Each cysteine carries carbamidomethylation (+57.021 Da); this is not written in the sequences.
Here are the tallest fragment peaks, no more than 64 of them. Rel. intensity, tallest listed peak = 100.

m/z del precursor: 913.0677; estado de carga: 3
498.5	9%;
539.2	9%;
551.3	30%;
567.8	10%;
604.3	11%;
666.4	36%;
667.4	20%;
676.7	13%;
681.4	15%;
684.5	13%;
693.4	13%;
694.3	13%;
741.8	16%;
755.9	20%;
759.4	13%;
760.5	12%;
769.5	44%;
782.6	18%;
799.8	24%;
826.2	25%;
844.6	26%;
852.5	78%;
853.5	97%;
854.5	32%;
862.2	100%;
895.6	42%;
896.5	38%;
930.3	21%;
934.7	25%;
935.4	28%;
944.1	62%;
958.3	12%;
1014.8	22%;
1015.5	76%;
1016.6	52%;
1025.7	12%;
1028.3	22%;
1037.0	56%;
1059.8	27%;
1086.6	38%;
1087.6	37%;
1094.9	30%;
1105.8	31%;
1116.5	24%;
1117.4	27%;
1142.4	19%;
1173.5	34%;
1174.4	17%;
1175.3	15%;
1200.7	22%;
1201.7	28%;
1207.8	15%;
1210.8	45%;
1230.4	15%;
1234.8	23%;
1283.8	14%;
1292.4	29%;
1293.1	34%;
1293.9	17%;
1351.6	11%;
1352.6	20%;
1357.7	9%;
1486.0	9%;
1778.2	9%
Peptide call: GNVEEPEHDGSAEWNAYWDPEAVK[Label:13C(6)15N(2)]
Assignment confidence: highly likely, 90%
Modified residues: a heavy SILAC label on K24 | Formula: C114[13C]6H165N29[15N]2O43 | Theoretical neutral mass: 2736.1820 Da | Precursor error: -0.2 ppm | Explained intensity: 33% | Bond coverage: 10 of 23 | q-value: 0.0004 | Source protein: Inosine-uridine preferring nucleoside hydrolase family protein (NWMN_2183, A0A0H3KA07) | Protein positions: 161-184 | Protein's organism: Staphylococcus aureus | Measured neutral mass: 2736.181 Da | Stretches of unproven order: G1-N2, V3-E13, E21-V23
Fragment ions: {"y_5": 551.3, "y_6": 666.4, "y_6 M+1": 667.4, "b_13++": 676.7, "b_14++": 769.5, "y_7": 852.5, "b_16++": 862.2, "y_8": 1015.5, "y_8 M+1": 1016.6, "y_9": 1086.6, "b_20++": 1142.4, "y_10": 1200.7, "y_22++": 1283.8, "b_23++": 1292.4, "b_13": 1351.6}

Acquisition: In terms of species, the sample is from Staphylococcus aureus subsp. aureus str. Newman. Conditions of this sample: strain: Newman; material: cells; medium: chemically defined medium without methionine; treatment: methionine addition after methionine deprivation; dose: 10 mM methionine. Cleavage enzyme: trypsin. The fragment scans are low resolution (about ±0.5 m/z).